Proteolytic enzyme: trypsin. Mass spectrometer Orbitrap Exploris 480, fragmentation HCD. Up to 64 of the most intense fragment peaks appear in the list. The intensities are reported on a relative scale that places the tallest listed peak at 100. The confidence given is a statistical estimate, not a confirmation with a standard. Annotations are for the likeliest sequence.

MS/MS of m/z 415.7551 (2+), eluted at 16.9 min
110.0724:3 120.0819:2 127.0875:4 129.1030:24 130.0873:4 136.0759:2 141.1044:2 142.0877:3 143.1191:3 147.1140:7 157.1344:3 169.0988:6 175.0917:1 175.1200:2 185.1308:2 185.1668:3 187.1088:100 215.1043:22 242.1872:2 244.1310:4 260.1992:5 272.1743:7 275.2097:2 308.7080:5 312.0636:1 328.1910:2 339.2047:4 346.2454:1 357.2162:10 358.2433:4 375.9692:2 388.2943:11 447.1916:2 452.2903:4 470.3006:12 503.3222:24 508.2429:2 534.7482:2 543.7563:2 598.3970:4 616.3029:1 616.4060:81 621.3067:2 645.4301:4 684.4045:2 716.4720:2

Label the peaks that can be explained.
147.1140 y1, 260.1992 y2, 388.2943 y3, 503.3222 y4, 616.4060 y5, 308.7080 y5++, 358.2433 y6++, 215.1043 b2, 328.1910 b3, 684.4045 b6, 129.1030 y1-H2O, 130.0873 y1-NH3, 242.1872 y2-H2O, 598.3970 y5-H2O, 187.1088 a2, 244.1310 int(DK), 357.2162 int(LDK), 470.3006 int(LDKL)

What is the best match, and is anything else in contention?
#1 DVLDKLK	99%